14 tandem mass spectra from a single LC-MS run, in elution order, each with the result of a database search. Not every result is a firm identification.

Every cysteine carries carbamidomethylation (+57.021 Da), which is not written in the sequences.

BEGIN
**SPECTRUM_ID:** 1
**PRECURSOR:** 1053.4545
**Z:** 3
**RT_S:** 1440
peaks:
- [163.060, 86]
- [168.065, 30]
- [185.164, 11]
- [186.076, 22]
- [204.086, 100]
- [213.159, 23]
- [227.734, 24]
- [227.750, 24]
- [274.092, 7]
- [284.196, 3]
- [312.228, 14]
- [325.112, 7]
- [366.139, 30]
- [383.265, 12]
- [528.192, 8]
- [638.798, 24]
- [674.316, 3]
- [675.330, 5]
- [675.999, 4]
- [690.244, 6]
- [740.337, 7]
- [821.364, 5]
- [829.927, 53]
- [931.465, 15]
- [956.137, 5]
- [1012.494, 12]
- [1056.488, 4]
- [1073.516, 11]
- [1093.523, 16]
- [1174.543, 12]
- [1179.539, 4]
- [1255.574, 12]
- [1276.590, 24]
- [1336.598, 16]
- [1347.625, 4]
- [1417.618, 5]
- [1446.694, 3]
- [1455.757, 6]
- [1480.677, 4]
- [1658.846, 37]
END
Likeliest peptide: VLVAPPSEEANTTK, glycosylated (about 1703 Da of glycan, composition uncertain) (0.90)
Identified fragments: oxonium HexNAc-2H2O = 168.065 | a2 = 185.164 | oxonium HexNAc-H2O = 186.076 | oxonium HexNAc = 204.086 | b2 = 213.159 | internal LVA = 284.196 | b3 = 312.228 | oxonium HexHexNAc = 366.139 | b4 = 383.265 | oxonium Hex2HexNAc = 528.192 | Y3³⁺ = 675.330 | Y1²⁺ = 829.927 | Y2²⁺ = 931.465 | Y3²⁺ = 1012.494 | y10-NH3 = 1056.488 | y10 = 1073.516 | Y4²⁺ = 1093.523 | Y5²⁺ = 1174.543 | Y0 = 1455.757 | Y1 = 1658.846

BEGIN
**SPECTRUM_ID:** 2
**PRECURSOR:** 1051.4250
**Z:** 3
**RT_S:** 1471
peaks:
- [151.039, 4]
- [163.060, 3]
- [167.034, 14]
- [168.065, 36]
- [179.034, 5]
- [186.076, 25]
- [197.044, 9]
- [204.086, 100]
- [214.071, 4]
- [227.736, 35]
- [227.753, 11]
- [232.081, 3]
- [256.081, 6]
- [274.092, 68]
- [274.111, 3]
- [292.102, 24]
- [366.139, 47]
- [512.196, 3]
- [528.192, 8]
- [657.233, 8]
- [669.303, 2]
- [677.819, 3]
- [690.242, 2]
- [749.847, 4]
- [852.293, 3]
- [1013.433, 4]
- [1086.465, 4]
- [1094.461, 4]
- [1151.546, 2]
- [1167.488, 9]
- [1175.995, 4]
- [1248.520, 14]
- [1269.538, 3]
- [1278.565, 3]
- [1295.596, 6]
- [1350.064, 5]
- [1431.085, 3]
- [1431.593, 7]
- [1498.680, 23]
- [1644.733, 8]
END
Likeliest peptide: not identified

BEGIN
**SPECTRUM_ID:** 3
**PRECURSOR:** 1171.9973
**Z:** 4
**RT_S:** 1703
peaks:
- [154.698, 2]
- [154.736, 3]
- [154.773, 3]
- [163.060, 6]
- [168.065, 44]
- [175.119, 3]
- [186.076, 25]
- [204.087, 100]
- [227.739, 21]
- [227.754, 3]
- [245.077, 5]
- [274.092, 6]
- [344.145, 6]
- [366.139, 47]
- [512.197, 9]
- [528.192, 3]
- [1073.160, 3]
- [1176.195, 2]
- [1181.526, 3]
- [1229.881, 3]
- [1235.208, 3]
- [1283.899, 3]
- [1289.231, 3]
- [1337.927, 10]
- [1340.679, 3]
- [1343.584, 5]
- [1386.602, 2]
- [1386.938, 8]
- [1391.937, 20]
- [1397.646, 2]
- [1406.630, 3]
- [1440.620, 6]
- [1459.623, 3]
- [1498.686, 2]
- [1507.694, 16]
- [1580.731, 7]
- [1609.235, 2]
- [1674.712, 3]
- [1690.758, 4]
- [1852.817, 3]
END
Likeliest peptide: EDVVFTCQVEHDSQPAITENHTVR carrying about 1874 Da of N-glycan of unsettled composition (0.90)
Identified fragments: oxonium HexNAc-2H2O = 168.065 | y1 = 175.119 | oxonium HexNAc-H2O = 186.076 | oxonium HexNAc = 204.087 | b2 = 245.077 | b3 = 344.145 | oxonium HexHexNAc = 366.139 | oxonium HexHexNAcFuc = 512.197 | oxonium Hex2HexNAc = 528.192 | Y2³⁺ = 1073.160 | Y5³⁺ = 1235.208 | b12 = 1459.623 | Y1²⁺ = 1507.694 | Y1+Fuc²⁺ = 1580.731 | Y2²⁺ = 1609.235 | b14 = 1674.712

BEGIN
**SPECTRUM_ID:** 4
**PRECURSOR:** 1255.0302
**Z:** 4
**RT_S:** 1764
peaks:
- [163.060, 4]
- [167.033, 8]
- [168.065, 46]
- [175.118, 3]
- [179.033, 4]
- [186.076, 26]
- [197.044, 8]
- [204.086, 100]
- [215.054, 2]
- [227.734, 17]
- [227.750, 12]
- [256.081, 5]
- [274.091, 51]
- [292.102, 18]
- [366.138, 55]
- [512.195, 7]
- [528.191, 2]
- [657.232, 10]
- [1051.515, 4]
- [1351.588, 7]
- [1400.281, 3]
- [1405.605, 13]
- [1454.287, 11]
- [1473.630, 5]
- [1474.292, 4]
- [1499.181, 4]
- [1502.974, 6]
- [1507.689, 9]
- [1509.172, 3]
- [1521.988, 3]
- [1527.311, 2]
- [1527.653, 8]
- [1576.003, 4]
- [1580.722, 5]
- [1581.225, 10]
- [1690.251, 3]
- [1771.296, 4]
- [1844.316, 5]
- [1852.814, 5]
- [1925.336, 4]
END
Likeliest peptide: unassigned

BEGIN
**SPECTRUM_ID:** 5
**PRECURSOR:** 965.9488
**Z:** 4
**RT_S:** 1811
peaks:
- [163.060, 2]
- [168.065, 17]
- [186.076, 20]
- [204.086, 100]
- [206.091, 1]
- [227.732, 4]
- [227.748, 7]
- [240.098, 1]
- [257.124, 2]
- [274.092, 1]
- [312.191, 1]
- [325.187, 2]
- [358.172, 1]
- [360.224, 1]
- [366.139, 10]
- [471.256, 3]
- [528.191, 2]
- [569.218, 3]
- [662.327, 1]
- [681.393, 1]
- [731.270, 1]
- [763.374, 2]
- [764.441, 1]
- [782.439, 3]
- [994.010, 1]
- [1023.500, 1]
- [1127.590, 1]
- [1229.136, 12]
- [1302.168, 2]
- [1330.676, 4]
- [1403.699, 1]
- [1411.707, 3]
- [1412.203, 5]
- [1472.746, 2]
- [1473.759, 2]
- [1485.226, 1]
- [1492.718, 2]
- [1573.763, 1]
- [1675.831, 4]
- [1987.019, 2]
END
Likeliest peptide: ITQQPLTPASQVN(+1606.59)LTCQVQK (0.90)
Identified fragments: oxonium HexNAc-2H2O = 168.065 | oxonium HexNAc-H2O = 186.076 | oxonium HexNAc = 204.086 | internal QQ = 257.124 | internal PLT = 312.191 | b3-H2O = 325.187 | internal TQQ = 358.172 | oxonium HexHexNAc = 366.139 | b4 = 471.256 | oxonium Hex2HexNAc = 528.191 | y5 = 662.327 | b6 = 681.393 | y6 = 763.374 | b7 = 782.439 | Y0²⁺ = 1127.590 | Y1²⁺ = 1229.136 | Y1+Fuc²⁺ = 1302.168 | Y2²⁺ = 1330.676 | Y2+Fuc²⁺ = 1403.699 | Y3²⁺ = 1411.707 | Y3²⁺ M+1 = 1412.203 | y13 = 1472.746 | y13 M+1 = 1473.759 | Y4²⁺ = 1492.718 | Y5²⁺ = 1573.763

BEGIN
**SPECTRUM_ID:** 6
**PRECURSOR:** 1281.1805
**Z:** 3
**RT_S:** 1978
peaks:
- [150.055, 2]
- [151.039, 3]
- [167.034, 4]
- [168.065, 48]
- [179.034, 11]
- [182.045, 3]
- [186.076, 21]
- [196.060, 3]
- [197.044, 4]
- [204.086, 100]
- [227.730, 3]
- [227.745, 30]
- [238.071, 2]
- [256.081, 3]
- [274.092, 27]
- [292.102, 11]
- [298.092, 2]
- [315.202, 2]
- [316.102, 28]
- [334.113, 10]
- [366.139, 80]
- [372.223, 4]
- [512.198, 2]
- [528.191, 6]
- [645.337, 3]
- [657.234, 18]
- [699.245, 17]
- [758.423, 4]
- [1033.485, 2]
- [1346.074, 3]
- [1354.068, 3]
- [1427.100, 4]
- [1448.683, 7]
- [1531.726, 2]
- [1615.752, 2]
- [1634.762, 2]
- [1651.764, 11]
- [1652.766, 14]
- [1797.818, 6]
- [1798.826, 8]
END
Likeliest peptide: N(+2391.86)STLCDLCIGPAK picked at isotope +1 (0.90)
Identified fragments: oxonium HexNAc-2H2O = 168.065 | oxonium HexNAc-H2O = 186.076 | oxonium HexNAc = 204.086 | oxonium NeuAc-H2O = 274.092 | oxonium NeuAc = 292.102 | y3 = 315.202 | oxonium HexHexNAc = 366.139 | y4 = 372.223 | oxonium HexHexNAcFuc = 512.198 | oxonium Hex2HexNAc = 528.191 | y6 = 645.337 | oxonium HexHexNAcNeuAc = 657.234 | y7 = 758.423 | y9 = 1033.485 | Y0 = 1448.683 | Y1 = 1651.764 | Y1 M+1 = 1652.766 | Y1+Fuc = 1797.818 | Y1+Fuc M+1 = 1798.826

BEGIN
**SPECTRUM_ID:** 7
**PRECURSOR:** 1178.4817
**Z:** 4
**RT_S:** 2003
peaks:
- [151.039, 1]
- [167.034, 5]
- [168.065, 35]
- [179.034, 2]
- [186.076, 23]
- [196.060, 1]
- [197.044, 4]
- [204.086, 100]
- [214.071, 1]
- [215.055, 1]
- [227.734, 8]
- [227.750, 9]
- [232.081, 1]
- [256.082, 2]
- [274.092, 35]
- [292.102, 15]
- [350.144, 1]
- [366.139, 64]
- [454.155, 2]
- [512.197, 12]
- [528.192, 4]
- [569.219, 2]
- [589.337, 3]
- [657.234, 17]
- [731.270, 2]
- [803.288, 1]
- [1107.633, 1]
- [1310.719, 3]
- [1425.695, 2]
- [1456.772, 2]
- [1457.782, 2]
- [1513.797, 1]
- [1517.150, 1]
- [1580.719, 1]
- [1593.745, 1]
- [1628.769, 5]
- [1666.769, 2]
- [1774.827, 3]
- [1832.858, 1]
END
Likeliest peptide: unassigned

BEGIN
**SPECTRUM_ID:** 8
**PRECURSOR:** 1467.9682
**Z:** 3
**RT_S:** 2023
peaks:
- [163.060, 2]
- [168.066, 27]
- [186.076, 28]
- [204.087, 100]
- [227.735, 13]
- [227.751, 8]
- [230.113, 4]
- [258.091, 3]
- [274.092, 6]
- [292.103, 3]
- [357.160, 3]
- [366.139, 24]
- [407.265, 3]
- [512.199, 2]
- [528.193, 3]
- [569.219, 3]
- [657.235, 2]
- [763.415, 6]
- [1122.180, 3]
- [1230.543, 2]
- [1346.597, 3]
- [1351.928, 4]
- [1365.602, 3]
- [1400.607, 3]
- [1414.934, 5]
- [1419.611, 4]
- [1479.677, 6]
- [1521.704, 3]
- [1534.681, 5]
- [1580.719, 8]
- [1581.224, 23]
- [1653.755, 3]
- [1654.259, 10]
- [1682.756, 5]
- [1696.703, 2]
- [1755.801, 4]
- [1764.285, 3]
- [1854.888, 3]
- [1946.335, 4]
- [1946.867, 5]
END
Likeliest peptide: none found

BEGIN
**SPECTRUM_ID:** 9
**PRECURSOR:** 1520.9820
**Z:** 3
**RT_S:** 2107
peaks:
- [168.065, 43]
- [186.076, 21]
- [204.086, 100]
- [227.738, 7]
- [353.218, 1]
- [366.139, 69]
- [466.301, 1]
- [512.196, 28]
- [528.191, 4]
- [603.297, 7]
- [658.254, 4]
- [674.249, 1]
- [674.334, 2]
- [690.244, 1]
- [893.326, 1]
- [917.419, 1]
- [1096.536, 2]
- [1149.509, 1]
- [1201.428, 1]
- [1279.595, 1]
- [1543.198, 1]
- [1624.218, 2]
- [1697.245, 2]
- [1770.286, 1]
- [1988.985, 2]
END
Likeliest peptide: AVISLLNETMNEAPEETK plus an N-glycan near 2571 Da; its composition is open, taking the precursor as the M+1 isotope peak (0.90)
Identified fragments: oxonium HexNAc-2H2O = 168.065 | oxonium HexNAc-H2O = 186.076 | oxonium HexNAc = 204.086 | b4-H2O = 353.218 | oxonium HexHexNAc = 366.139 | b5-H2O = 466.301 | oxonium HexHexNAcFuc = 512.196 | oxonium Hex2HexNAc = 528.191 | y5 = 603.297 | y6 = 674.334 | y8 = 917.419 | Y1²⁺ = 1096.536 | y10 = 1149.509 | Y0 = 1988.985

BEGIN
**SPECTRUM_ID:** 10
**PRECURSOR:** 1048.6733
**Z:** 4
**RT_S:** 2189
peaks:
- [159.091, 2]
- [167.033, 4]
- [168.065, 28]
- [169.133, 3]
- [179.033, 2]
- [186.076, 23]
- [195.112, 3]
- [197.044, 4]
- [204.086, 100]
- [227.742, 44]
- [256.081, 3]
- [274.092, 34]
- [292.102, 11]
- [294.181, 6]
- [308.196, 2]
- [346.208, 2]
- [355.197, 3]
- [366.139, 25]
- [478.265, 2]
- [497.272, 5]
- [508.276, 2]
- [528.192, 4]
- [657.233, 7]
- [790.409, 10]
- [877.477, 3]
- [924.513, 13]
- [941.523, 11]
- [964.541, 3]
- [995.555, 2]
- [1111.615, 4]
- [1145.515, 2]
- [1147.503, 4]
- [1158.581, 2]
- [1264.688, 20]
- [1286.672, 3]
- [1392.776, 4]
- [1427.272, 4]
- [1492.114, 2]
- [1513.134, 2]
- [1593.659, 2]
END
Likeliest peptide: none found

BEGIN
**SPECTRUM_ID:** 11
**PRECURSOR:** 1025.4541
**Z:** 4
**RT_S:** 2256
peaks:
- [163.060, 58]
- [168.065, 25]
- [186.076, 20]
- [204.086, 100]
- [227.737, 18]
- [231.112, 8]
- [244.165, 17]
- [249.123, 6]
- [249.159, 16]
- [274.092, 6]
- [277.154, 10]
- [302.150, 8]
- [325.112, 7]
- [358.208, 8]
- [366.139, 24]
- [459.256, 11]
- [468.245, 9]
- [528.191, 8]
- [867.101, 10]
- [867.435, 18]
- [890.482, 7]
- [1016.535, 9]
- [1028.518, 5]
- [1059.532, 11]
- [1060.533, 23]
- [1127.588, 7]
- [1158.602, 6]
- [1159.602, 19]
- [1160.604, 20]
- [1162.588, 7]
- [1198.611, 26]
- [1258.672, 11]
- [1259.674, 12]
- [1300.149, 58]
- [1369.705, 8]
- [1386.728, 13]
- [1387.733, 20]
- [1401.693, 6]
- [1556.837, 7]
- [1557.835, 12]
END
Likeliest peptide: YIITWDHVVALSN(+1702.58)ESTVTGYK (0.90)
Identified fragments: oxonium HexNAc-2H2O = 168.065 | oxonium HexNAc-H2O = 186.076 | oxonium HexNAc = 204.086 | a2 = 249.159 | b2 = 277.154 | oxonium HexHexNAc = 366.139 | y4 = 468.245 | oxonium Hex2HexNAc = 528.191 | Y1³⁺ = 867.101 | Y1³⁺ M+1 = 867.435 | b8 = 1028.518 | y19²⁺ = 1060.533 | b9 = 1127.588 | Y1²⁺ = 1300.149 | Y2²⁺ = 1401.693

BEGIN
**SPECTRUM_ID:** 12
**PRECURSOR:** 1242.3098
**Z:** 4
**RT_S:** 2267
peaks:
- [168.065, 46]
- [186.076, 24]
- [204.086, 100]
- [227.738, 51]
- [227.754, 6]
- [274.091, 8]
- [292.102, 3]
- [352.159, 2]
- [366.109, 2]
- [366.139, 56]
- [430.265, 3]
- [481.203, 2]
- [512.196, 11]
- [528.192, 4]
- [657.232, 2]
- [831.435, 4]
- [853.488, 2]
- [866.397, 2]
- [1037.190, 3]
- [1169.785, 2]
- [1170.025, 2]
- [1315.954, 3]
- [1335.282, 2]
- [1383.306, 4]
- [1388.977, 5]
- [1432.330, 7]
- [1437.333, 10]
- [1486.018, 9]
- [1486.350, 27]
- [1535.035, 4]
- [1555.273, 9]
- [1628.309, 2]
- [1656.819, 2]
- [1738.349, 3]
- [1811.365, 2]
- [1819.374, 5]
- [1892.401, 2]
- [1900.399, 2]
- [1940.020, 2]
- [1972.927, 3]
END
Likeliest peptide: VDHESLN(+2059.73)ATPQVAMQVLEIHYTPSVK (0.90)
Identified fragments: oxonium HexNAc-2H2O = 168.065 | oxonium HexNAc-H2O = 186.076 | oxonium HexNAc = 204.086 | oxonium NeuAc-H2O = 274.091 | oxonium NeuAc = 292.102 | b3 = 352.159 | oxonium HexHexNAc = 366.139 | y4 = 430.265 | b4 = 481.203 | oxonium HexHexNAcFuc = 512.196 | oxonium Hex2HexNAc = 528.192 | oxonium HexHexNAcNeuAc = 657.232 | y7 = 831.435 | b8 = 866.397 | Y1³⁺ = 1037.190 | Y1²⁺ = 1555.273 | Y1+Fuc²⁺ = 1628.309 | Y2²⁺ = 1656.819 | y17 = 1940.020

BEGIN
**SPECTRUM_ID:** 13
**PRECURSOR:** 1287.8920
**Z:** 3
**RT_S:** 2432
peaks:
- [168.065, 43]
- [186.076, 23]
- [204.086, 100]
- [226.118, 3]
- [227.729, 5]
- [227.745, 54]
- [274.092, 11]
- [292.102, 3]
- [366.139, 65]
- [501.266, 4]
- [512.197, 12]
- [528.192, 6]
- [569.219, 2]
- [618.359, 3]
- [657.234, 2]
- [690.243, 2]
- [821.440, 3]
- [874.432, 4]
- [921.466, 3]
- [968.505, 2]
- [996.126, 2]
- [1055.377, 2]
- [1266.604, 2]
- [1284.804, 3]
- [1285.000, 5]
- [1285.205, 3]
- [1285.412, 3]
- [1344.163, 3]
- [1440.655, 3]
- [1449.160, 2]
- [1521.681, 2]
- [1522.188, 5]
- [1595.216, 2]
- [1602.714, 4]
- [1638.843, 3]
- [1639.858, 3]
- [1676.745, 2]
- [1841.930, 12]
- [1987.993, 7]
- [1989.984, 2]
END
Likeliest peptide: none found

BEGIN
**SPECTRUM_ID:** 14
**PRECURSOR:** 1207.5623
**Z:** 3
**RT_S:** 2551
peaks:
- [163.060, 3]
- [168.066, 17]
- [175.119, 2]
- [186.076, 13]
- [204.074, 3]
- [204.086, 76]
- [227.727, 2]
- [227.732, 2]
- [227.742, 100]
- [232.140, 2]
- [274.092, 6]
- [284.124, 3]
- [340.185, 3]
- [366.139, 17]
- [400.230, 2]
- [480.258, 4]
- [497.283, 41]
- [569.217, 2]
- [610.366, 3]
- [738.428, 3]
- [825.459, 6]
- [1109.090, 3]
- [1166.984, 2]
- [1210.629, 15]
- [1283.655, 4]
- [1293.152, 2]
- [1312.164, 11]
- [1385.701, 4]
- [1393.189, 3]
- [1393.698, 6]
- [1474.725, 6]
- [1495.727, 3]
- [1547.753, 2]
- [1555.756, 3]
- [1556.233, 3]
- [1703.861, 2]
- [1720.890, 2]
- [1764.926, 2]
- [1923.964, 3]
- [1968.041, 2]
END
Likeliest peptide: IGPGEPLELLCN(+1403.51)VSGALPPAGR (0.90)
Identified fragments: oxonium HexNAc-2H2O = 168.066 | y1 = 175.119 | oxonium HexNAc-H2O = 186.076 | oxonium HexNAc = 204.086 | y2 = 232.140 | internal PGE = 284.124 | internal EPL = 340.185 | oxonium HexHexNAc = 366.139 | y4 = 400.230 | y5-NH3 = 480.258 | y5 = 497.283 | y6 = 610.366 | y8 = 738.428 | y9 = 825.459 | Y0²⁺ = 1109.090 | Y1²⁺ = 1210.629 | Y1+Fuc²⁺ = 1283.655 | Y2²⁺ = 1312.164 | Y3²⁺ = 1393.189 | Y3²⁺ M+1 = 1393.698 | b17-NH3 = 1703.861 | b17 = 1720.890 | b20-H2O = 1968.041

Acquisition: The digest was prepared with trypsin. Precursors were fragmented using HCD.